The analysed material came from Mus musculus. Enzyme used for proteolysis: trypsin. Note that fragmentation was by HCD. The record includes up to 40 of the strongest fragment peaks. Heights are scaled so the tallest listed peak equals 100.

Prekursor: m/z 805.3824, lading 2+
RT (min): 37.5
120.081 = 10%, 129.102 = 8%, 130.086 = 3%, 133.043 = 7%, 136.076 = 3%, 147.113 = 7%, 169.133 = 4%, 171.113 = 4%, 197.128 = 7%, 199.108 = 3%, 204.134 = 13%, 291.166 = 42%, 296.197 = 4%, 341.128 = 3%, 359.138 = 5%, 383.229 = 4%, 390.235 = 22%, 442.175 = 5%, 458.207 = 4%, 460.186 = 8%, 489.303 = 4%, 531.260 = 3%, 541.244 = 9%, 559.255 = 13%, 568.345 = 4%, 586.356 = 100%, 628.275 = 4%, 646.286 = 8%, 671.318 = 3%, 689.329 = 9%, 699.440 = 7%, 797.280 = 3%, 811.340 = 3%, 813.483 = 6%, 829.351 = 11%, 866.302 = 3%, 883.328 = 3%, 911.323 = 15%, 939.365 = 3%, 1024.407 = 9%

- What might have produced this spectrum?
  {"TPC(cam)TVSC(triox)NIPVVSGK": "high, 90%"}

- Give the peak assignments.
  y1 147.113 | y2 204.134 | y3 291.166 | y4 390.235 | y5 489.303 | y6 586.356 | y7 699.440 | y8 813.483 | b2 199.108 | b3 359.138 | b4 460.186 | b5 559.255 | b6 646.286 | b7 797.280 | b8 911.323 | b9 1024.407 | y1-H2O 129.102 | y1-NH3 130.086 | y6-H2O 568.345 | b3-H2O 341.128 | b4-H2O 442.175 | b5-H2O 541.244 | b6-H2O 628.275 | a2 171.113 | a5 531.260 | a8 883.328 | int(PV-CO) 169.133 | int(PV) 197.128 | int(PVV) 296.197 | int(PVVS) 383.229 | int(PC(cam)TV) 458.207 | Imm-C(cam) 133.043

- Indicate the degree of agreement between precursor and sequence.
  The error is +0.9 ppm, given a calculated m/z of 805.3816.

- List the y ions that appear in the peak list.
  y1, y2, y3, y4, y5, y6, y7 and y8.